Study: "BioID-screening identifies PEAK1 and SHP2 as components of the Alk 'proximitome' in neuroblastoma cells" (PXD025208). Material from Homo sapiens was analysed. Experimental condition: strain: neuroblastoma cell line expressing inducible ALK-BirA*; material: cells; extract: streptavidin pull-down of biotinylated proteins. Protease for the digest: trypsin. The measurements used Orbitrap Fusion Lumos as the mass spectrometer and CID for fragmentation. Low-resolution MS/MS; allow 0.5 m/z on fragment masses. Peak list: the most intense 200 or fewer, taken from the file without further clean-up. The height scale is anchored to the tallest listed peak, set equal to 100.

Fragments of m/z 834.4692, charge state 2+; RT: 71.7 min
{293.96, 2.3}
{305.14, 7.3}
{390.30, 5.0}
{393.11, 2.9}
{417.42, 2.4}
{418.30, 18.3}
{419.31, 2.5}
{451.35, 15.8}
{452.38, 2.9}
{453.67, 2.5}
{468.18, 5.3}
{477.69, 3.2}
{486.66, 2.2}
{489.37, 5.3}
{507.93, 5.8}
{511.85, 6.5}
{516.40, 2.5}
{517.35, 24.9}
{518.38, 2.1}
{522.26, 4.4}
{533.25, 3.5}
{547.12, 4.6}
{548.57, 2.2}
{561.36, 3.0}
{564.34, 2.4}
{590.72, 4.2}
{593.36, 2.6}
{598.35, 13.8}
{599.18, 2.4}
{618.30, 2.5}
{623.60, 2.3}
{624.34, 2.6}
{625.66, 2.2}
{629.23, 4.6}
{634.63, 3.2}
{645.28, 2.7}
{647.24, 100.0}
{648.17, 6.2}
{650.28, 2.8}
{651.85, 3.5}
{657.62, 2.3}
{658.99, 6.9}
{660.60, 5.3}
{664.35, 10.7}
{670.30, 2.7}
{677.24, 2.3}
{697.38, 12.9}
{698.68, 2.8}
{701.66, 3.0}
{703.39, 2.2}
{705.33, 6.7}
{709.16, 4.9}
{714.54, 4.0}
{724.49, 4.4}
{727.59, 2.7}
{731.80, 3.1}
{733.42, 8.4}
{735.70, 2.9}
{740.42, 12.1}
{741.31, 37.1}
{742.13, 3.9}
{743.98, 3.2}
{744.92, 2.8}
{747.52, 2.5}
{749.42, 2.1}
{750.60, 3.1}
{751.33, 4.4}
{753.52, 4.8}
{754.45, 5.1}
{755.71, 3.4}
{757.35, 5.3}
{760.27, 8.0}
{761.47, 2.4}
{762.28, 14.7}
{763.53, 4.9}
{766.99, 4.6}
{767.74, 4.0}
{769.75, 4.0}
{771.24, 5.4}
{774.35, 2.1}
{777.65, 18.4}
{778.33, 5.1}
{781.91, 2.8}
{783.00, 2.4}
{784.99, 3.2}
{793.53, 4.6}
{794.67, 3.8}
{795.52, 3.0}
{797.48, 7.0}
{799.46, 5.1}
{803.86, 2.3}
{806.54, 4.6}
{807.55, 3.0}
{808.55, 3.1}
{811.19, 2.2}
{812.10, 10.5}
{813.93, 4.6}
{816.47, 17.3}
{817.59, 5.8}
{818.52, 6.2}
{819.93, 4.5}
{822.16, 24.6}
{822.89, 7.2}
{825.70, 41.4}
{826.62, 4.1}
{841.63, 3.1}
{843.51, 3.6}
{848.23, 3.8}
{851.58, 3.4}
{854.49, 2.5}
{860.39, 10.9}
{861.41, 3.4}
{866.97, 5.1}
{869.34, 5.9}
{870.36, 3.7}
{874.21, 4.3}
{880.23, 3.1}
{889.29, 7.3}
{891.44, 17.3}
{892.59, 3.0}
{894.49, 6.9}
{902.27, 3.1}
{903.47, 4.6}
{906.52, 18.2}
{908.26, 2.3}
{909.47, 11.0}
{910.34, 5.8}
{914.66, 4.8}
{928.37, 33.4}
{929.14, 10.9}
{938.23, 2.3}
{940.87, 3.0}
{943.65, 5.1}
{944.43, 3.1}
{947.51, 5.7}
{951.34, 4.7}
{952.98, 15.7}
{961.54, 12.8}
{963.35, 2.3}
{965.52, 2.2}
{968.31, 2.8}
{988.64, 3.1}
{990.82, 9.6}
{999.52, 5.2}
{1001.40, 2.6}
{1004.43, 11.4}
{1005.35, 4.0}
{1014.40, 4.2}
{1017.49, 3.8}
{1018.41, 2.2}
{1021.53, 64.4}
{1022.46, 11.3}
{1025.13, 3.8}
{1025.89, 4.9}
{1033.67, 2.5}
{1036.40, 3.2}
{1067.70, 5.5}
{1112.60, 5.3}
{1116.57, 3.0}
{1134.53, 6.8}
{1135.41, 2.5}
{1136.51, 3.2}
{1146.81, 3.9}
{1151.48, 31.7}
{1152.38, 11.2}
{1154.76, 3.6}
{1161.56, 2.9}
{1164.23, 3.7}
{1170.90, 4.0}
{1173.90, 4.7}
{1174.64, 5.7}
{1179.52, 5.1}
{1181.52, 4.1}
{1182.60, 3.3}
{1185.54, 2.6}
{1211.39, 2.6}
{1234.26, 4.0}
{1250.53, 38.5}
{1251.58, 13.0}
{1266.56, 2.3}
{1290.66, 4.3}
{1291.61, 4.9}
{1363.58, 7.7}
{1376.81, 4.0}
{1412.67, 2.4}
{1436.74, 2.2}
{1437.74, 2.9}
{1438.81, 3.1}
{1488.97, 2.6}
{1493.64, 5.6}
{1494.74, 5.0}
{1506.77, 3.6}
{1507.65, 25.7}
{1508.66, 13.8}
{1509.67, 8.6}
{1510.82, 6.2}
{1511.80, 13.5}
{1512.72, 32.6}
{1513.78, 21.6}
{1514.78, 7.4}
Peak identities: y6 647.24 | y7 762.28 | y8 891.44 | y9 1004.43 | y10 1151.48 | y11 1250.53 | b1 418.30 | b2 517.35 | b3 664.35 | b4 777.65 | b5 906.52 | b6 1021.53 | b8 1179.52 | b9 1266.56 | b8-H2O 1161.56 | a1 390.30 | prec-H2O(2+) 825.70 | b1 isotope 419.31 | b2 isotope 518.38 | y6 isotope 648.17 | y8 isotope 892.59 | y9 isotope 1005.35 | b6 isotope 1022.46 | y10 isotope 1152.38 | y11 isotope 1251.58
Assignment: (tmtpro)-LVFLEDGTSQVR
Confidence: firm
Molecular formula: C68[13C]7H123N17[15N]2O23 | Cleavages seen: 8 of 11 | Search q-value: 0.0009 | Protein: MAP7 domain-containing protein 3 (MAP7D3, Q8IWC1) | Protein positions: 788-799 | Precursor neutral mass: 1666.924 Da